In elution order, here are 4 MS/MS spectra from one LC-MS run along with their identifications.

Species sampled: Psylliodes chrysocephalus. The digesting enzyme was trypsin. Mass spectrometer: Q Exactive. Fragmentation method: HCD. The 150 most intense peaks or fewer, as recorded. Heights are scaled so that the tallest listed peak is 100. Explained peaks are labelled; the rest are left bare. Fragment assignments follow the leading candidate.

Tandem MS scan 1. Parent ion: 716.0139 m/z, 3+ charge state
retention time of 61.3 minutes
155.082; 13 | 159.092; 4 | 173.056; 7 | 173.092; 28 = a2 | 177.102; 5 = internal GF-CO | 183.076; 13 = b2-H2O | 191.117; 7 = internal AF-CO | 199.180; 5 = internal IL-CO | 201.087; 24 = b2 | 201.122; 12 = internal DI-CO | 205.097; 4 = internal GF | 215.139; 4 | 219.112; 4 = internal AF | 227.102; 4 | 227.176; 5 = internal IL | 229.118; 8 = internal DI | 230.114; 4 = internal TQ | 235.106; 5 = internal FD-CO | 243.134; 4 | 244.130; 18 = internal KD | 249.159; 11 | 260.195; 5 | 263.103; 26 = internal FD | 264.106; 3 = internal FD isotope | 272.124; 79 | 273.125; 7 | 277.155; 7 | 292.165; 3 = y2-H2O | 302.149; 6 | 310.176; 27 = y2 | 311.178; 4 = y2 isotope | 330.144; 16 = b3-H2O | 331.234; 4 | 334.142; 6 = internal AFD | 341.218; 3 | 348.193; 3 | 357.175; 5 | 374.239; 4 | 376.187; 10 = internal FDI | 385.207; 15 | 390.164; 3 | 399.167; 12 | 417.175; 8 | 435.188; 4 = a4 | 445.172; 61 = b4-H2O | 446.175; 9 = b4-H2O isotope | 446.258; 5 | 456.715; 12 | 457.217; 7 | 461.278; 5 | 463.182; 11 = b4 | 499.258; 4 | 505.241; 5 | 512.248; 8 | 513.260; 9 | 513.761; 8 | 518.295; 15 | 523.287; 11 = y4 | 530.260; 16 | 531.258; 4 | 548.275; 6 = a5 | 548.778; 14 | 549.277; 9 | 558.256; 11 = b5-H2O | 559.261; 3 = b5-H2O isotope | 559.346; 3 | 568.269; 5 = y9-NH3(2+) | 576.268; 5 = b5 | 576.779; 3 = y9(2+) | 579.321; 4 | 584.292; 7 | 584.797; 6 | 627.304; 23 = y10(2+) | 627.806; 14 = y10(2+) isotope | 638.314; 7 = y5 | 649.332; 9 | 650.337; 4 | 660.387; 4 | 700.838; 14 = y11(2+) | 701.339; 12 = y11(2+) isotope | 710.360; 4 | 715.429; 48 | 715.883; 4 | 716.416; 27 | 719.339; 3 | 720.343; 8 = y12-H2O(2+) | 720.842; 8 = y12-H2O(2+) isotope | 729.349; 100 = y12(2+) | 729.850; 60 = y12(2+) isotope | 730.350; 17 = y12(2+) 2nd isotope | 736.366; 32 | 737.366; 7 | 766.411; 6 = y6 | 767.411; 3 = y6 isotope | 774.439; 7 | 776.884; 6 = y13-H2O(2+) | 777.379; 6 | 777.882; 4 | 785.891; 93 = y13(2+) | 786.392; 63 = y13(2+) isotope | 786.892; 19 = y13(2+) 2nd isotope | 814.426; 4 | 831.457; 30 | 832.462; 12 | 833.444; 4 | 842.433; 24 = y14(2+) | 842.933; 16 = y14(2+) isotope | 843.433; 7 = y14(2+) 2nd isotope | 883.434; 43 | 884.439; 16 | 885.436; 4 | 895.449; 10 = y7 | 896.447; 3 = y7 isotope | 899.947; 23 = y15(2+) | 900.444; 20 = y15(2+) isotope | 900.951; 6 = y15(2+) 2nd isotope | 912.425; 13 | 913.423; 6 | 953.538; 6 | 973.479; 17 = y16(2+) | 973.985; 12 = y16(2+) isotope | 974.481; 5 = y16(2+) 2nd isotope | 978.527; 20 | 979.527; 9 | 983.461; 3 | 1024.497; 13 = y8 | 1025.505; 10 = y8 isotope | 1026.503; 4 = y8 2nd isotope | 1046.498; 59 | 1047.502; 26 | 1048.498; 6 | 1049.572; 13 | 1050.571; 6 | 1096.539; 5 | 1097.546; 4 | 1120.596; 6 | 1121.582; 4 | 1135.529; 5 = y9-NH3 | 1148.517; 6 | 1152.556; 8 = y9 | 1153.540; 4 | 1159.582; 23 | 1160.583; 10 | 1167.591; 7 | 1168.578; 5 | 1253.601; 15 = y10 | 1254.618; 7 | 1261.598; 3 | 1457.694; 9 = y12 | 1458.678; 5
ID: EAFDILGFTQEEKDNVYK (0.99)
Molecular formula: C97H144N22O33 | Precursor error: -3.1 ppm | Explained intensity: 54% | Protein match: Myosin heavy chain, muscle (PSYICH_LOCUS1747, A0A9P0CBR1) | Location: 333-350 | Species: Psylliodes chrysocephalus | Precursor neutral mass: 2145.020 Da

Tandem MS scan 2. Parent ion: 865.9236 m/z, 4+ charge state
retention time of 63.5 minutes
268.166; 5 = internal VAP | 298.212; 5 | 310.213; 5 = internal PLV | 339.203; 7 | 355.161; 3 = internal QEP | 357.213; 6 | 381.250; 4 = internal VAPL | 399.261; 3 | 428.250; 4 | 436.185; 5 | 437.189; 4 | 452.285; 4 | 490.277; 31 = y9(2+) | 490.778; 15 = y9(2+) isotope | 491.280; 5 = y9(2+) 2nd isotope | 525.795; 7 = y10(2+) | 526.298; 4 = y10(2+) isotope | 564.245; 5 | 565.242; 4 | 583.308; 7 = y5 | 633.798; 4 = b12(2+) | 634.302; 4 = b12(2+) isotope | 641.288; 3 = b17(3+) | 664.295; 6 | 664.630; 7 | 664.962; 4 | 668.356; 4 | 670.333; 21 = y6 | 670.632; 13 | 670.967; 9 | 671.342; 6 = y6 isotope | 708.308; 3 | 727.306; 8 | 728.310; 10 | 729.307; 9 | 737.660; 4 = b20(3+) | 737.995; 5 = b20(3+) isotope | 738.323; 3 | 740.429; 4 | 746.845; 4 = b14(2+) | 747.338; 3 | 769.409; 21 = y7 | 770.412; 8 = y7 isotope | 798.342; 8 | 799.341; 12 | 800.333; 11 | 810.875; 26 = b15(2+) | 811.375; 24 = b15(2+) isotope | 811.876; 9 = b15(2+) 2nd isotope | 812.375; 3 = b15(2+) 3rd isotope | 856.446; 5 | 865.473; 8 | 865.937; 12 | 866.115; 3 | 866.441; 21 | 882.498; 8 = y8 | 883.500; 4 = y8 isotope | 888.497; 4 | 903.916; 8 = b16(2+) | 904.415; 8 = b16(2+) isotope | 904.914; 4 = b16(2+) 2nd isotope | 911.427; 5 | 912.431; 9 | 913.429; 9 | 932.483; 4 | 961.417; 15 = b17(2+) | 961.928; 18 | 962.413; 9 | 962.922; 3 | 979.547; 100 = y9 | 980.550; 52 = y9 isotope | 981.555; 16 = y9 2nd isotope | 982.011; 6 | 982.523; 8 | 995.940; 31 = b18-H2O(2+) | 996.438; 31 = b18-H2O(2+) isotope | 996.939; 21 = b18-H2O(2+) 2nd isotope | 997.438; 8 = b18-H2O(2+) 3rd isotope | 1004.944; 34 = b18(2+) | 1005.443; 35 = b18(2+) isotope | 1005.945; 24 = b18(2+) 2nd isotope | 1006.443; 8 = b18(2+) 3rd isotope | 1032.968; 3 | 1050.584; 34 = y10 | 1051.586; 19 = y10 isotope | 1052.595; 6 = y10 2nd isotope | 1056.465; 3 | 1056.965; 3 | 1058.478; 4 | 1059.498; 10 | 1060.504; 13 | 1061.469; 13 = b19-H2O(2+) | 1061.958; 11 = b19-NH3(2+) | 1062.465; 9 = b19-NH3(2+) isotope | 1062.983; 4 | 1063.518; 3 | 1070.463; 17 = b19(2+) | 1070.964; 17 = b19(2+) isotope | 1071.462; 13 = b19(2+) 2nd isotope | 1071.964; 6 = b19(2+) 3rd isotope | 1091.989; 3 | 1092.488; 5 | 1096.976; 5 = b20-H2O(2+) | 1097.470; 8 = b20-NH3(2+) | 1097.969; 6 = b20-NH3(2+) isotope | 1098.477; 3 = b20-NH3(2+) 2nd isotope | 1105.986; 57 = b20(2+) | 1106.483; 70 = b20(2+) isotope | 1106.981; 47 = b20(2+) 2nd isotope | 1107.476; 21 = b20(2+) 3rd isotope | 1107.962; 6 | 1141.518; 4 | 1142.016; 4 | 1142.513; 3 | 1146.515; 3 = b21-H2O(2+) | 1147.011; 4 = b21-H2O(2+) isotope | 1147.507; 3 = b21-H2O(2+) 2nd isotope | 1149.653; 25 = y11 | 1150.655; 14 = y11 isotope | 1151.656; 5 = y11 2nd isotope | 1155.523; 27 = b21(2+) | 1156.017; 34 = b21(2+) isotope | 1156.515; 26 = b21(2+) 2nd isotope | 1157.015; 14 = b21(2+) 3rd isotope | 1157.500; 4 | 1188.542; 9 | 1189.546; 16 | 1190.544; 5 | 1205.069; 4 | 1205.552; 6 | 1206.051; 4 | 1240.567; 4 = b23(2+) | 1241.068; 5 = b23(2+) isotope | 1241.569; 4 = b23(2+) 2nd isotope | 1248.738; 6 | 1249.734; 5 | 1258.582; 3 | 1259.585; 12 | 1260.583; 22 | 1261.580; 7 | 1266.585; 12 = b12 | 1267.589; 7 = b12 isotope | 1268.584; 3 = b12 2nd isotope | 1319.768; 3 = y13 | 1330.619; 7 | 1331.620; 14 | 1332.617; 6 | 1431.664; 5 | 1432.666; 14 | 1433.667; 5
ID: GFATSAIHHSQEPEQWDSMAVVAPLVSSTTFK as its M+2 isotope (0.99)
Molecular formula: C154H232N40O49S | Explained intensity: 70% | Protein match: cystathionine gamma-lyase (PSYICH_LOCUS1397, A0A9P0CIG1) | Location: 21-52 | Species: Psylliodes chrysocephalus | Precursor neutral mass: 3459.665 Da (M+2 peak)

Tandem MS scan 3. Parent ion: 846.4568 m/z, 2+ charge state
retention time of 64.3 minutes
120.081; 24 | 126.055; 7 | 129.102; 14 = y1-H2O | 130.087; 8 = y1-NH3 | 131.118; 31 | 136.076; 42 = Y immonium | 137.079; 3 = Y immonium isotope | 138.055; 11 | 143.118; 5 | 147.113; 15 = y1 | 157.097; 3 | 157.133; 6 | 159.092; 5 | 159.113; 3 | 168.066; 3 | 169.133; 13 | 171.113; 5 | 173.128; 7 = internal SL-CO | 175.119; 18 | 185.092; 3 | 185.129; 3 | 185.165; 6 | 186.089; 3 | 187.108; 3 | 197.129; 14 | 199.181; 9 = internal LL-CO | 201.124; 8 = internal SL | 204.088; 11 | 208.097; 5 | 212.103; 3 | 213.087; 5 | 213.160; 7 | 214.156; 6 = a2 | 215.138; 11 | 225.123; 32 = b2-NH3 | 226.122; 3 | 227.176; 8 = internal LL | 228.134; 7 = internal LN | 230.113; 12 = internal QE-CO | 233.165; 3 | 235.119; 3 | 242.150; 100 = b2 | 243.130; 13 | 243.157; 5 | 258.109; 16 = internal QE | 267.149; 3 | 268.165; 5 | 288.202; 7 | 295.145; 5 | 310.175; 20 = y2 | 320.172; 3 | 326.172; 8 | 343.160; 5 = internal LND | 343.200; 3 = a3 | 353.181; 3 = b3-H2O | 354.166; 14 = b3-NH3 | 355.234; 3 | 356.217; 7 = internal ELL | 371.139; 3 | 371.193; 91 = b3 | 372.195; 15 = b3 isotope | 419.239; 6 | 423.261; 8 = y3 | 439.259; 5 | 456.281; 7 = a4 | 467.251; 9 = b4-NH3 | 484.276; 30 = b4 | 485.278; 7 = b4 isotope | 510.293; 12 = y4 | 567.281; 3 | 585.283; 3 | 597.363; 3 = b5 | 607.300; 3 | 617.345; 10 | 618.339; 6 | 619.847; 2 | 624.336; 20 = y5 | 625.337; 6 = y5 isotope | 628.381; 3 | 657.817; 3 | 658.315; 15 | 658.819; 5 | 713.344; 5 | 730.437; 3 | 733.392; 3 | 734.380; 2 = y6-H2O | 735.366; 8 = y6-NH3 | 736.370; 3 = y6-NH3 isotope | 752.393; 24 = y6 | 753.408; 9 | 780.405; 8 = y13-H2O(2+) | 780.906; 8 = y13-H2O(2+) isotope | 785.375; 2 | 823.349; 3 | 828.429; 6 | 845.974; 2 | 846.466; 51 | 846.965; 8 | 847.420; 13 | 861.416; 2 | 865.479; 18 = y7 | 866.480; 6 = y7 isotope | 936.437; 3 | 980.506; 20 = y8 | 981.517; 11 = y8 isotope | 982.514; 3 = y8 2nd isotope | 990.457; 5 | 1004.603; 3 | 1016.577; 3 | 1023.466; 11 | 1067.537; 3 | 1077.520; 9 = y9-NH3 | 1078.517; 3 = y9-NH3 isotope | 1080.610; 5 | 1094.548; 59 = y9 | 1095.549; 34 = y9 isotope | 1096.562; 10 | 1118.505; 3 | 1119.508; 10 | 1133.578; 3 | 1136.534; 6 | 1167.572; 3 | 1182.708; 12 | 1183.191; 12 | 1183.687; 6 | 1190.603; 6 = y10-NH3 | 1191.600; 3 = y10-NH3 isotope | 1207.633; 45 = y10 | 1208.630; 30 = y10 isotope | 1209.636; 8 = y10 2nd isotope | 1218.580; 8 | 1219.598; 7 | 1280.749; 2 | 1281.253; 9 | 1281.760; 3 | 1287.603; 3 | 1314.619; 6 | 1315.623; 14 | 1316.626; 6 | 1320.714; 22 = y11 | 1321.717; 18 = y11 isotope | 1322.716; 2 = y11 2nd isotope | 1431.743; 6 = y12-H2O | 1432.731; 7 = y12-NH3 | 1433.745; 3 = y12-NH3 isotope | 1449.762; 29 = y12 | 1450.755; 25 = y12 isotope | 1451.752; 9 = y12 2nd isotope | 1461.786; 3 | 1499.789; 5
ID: LQELLNDIQNSLYK as its M+1 isotope (0.99)
Molecular formula: C75H123N19O25 | Explained intensity: 62% | Protein match: Bifunctional glutamate/proline--tRNA ligase (PSYICH_LOCUS12295, A0A9P0GDY6) | Location: 1522-1535 | Species: Psylliodes chrysocephalus | Precursor neutral mass: 1690.899 Da (M+1 peak)

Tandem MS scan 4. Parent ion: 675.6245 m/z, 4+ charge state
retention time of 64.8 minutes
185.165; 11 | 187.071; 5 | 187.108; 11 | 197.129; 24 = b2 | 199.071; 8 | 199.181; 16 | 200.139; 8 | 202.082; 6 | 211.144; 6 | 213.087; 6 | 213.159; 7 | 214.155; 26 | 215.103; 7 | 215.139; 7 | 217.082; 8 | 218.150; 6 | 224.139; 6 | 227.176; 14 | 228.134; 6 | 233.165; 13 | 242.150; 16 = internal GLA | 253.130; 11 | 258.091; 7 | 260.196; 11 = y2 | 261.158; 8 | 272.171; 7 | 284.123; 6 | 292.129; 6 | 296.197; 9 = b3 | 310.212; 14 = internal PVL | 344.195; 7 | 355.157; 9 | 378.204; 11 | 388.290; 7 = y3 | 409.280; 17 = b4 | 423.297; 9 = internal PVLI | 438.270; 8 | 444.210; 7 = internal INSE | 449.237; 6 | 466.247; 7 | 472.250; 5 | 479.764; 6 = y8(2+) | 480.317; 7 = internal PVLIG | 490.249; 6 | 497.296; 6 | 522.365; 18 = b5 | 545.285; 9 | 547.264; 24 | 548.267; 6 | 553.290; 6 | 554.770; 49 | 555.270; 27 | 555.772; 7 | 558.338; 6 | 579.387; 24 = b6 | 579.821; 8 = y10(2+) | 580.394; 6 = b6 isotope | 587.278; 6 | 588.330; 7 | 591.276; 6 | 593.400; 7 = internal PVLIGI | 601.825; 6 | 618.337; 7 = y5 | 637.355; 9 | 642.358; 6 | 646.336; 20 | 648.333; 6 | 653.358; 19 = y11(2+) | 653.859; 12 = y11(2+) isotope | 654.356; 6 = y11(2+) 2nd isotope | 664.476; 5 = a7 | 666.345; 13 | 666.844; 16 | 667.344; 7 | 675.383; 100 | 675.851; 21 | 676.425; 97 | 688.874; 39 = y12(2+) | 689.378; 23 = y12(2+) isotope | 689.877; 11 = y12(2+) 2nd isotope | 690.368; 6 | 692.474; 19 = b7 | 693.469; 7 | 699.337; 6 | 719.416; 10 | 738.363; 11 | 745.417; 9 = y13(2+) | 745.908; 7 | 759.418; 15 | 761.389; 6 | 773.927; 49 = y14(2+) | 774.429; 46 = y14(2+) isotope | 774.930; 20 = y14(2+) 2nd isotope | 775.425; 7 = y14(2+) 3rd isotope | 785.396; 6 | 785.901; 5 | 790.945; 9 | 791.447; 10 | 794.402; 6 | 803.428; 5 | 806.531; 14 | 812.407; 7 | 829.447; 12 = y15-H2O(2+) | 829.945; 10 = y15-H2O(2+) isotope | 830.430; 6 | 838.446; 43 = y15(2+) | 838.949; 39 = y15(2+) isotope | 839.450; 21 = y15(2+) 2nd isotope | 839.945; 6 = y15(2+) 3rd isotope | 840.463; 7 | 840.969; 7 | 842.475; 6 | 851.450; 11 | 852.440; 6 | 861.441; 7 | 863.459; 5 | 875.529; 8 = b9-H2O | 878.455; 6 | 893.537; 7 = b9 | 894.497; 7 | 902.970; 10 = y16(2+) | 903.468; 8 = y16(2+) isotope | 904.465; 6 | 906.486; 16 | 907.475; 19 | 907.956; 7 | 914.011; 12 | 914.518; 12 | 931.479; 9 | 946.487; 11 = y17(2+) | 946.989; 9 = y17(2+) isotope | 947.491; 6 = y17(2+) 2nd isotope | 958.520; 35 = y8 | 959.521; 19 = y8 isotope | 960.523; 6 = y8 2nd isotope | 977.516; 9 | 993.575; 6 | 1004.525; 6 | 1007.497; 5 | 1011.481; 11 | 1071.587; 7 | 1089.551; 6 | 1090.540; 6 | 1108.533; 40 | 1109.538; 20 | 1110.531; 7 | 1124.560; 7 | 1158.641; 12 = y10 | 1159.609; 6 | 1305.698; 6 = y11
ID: VPVLIGINSEEGLAFSLPKDDDKLK as its M+2 isotope (0.98)
Molecular formula: C122H201N29O39 | Explained intensity: 39% | Protein match: Carboxylic ester hydrolase (PSYICH_LOCUS13449, A0A9P0GKW7) | Location: 320-344 | Species: Psylliodes chrysocephalus | Precursor neutral mass: 2698.469 Da (M+2 peak)